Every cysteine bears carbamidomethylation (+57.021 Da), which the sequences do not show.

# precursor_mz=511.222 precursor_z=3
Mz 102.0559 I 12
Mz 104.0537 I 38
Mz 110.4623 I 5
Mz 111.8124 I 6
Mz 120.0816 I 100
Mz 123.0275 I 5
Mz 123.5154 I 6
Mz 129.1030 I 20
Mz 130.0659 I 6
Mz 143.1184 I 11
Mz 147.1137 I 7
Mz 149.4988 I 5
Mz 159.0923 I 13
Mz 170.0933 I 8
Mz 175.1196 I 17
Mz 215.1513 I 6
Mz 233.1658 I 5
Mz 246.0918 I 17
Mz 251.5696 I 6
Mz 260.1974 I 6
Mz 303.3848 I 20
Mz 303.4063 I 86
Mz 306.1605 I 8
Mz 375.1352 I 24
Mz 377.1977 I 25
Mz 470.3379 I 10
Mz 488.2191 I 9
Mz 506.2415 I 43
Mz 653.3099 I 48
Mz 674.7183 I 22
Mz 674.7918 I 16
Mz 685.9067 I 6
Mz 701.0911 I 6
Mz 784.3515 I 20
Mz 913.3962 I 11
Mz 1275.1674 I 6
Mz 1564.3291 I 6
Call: NMELMEMFEAMR
Confidence: 0.99
Elemental formula: C63H102N16O20S4 | Calculated monoisotopic mass: 1530.6339 Da | Intensity explained: 56% | Cleavages seen: 10 of 11 | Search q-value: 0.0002 | Source protein: Probable cytochrome P450 12a4, mitochondrial (Cyp12a4, Q9VE00) | Location: 71-82 | Neutral mass: 1530.644 Da
Ions assigned:
- imm(E), 102.06
- imm(M), 104.05
- imm(F), 120.08
- y1, 175.12
- b2, 246.09
- y2, 306.16
- b3, 375.14
- y3, 377.20
- b4, 488.22
- y4, 506.24
- y5, 653.31
- y6, 784.35
- y7, 913.40

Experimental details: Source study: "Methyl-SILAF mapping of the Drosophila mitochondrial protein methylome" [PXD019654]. The sample derives from Drosophila melanogaster. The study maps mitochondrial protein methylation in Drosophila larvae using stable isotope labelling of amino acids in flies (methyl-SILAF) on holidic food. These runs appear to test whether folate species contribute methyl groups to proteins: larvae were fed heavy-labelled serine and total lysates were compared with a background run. The peptides result from digestion with trypsin. Spectra were acquired by HCD fragmentation.